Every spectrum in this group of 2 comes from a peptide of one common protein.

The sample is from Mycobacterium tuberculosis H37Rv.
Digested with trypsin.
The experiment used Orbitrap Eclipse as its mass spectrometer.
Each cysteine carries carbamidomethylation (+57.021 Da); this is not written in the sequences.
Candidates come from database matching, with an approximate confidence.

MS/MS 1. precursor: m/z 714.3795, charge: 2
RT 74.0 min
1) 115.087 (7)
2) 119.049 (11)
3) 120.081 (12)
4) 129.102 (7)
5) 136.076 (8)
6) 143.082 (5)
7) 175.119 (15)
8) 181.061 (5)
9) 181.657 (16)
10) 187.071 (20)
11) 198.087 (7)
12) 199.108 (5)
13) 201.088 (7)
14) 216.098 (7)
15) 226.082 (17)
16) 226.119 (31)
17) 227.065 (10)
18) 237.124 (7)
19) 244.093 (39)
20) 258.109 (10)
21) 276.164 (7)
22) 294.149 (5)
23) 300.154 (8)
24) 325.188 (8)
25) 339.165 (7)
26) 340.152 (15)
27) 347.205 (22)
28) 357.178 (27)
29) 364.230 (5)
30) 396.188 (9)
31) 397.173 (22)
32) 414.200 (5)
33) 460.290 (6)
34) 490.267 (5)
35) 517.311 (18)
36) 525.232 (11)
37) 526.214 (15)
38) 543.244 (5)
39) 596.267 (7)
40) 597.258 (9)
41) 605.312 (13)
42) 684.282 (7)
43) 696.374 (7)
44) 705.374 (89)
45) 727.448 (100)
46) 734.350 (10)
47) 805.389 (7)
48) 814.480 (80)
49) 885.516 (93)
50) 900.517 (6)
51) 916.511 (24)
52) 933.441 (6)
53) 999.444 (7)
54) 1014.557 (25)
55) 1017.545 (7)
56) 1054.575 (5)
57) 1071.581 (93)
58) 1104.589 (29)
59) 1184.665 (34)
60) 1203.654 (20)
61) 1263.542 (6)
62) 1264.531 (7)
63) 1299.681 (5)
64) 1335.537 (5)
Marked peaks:
* 175.119 = y(1) +R
* 276.164 = y(2) +T
* 347.205 = y(3) +A
* 460.290 = y(4) +I
* 517.311 = y(5) +G
* 727.448 = y(7) +PL
* 364.230 = y(7)(2+)
* 814.480 = y(8) +S
* 885.516 = y(9) +A
* 1014.557 = y(10) +E
* 1071.581 = y(11) +G
* 1184.665 = y(12) +L
* 1299.681 = y(13) +D
* 244.093 = b(2) +QD
* 357.178 = b(3) +L
* 414.200 = b(4) +G
* 543.244 = b(5) +E
* 226.082 = b(2)-H2O
* 227.065 = b(2)-NH3
* 339.165 = b(3)-H2O
* 340.152 = b(3)-NH3
* 396.188 = b(4)-H2O
* 397.173 = b(4)-NH3
* 525.232 = b(5)-H2O
* 526.214 = b(5)-NH3
* 596.267 = b(6)-H2O
* 597.258 = b(6)-NH3
* 684.282 = b(7)-NH3
* 216.098 = a(2)
* 705.374 = p-H2O(2+)
* 187.071 = GE internal
* 201.088 = EA internal
* 258.109 = GEA internal
* 300.154 = LGE internal
Interpretation: QDLGEASPLGIATR (very strong)

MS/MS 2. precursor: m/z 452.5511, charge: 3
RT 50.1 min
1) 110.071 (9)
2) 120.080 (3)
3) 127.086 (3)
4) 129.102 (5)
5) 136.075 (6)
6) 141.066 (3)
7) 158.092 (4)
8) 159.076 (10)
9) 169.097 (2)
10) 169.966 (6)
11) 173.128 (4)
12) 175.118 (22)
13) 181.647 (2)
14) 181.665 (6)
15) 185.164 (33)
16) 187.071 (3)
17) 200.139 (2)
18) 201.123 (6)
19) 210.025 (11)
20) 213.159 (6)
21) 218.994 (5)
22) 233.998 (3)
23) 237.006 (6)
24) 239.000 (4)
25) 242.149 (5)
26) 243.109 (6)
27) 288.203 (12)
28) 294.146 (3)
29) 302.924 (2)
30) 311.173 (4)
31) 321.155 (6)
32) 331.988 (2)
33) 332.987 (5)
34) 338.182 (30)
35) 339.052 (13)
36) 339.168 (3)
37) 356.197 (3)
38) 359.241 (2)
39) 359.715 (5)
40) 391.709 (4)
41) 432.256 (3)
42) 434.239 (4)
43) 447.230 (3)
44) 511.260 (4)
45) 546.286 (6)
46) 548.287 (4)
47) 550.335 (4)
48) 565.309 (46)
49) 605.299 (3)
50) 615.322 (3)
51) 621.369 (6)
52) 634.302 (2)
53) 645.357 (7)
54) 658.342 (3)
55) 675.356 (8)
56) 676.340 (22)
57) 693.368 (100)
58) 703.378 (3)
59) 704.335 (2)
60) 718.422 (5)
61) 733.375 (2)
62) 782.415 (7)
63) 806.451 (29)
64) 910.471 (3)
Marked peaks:
* 175.118 = y(1) +R
* 288.203 = y(2) +L
* 546.286 = y(4) +EE
* 645.357 = y(5) +V
* 782.415 = y(6) +H
* 391.709 = y(6)(2+)
* 910.471 = y(7) +Q
* 187.071 = b(2) +DA
* 158.092 = y(1)-NH3
* 447.230 = y(7)-NH3(2+)
* 511.260 = y(8)-NH3(2+)
* 159.076 = a(2)
* 110.071 = imm(H)
Interpretation: DAMQQHVEELR (very strong)

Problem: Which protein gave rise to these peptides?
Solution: Probable aldehyde dehydrogenase NAD dependent AldA (Aldehyde dehydrogenase [NAD+]) (aldA, I6X9R9).

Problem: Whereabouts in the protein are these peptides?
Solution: DAMQQHVEELR (79-89), QDLGEASPLGIATR (129-142).

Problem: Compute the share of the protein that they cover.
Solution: The sequence coverage is 25 of 489 residues, equal to 5%.